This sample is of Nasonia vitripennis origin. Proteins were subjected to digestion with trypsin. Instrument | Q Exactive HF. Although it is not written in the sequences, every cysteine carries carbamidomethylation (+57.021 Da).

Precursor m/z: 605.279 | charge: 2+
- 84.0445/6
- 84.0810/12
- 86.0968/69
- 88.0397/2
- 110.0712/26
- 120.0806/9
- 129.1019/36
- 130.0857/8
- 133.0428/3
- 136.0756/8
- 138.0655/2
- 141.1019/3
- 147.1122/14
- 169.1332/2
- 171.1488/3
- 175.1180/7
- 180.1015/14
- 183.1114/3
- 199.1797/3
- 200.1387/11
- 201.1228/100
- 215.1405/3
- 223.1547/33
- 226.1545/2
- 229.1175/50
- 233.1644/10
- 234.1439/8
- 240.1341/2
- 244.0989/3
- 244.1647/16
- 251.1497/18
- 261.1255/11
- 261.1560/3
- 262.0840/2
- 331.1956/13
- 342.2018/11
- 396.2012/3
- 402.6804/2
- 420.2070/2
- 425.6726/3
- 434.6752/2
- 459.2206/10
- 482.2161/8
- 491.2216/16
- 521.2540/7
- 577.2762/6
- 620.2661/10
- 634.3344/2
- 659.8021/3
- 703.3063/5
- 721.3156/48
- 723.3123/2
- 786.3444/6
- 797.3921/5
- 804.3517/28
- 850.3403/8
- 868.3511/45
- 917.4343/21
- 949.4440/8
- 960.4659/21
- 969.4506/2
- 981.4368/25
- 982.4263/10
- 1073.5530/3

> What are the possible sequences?
DIIM[+15.9949]TCESPK [99%]

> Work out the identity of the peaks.
84.0445 [Imm-E-18] | 84.0810 [Imm-K-17] | 86.0968 [Imm-L/I] | 88.0397 [a1] | 129.1019 [y1-18] | 130.0857 [y1-17] | 133.0428 [Imm-C(cam)] | 147.1122 [y1] | 201.1228 [a2] | 226.1545 [y2-18] | 229.1175 [b2] | 244.1647 [y2] | 261.1255 [IM[+15.9949] internal] | 262.0840 [TC internal] | 331.1956 [y3] | 342.2018 [b3] | 402.6804 [y7-64^2] | 425.6726 [y7-18^2] | 434.6752 [y7^2] | 459.2206 [y8-64^2] | 482.2161 [y8-18^2] | 491.2216 [y8^2] | 620.2661 [y5] | 703.3063 [y6-18] | 721.3156 [y6] | 804.3517 [y7-64] | 850.3403 [y7-18] | 868.3511 [y7] | 917.4343 [y8-64] | 981.4368 [y8]